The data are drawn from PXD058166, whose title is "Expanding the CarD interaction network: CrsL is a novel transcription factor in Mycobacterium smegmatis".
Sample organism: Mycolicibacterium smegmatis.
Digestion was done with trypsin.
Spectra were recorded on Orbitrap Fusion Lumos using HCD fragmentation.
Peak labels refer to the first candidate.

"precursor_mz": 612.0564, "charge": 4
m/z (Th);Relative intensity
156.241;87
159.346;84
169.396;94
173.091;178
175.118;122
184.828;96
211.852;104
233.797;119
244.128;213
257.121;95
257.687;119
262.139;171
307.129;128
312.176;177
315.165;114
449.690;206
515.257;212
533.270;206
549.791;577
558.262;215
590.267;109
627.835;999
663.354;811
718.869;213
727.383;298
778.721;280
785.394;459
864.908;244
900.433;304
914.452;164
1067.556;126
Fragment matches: 173.091 is b2 | 175.118 is y1 | 244.128 is b3 | 257.121 is QAG internal | 312.176 is y2 | 315.165 is b4 | 515.257 is b6-H2O | 533.270 is b6 | 549.791 is y8^2 | 627.835 is y10^2 | 663.354 is y11^2 | 718.869 is y12-NH3^2 | 727.383 is y12^2 | 864.908 is y14^2 | 900.433 is y15^2
Ranked matches:
1. TAAAFALAC[Carbamidomethyl]DQAGVPLQRYEHR (0.99)
Modifications: carbamidomethylation on C9
Theoretical neutral mass: 2444.2019 Da
Share of listed intensity explained: 65%
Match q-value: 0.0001
Protein: Probable M18 family aminopeptidase 2 (apeB, I7FLC6)
Position in protein: 343-364
Order not fixed by the main ion series: T1-A2, F5-A6, C9-D10, G13-V14, P15-E20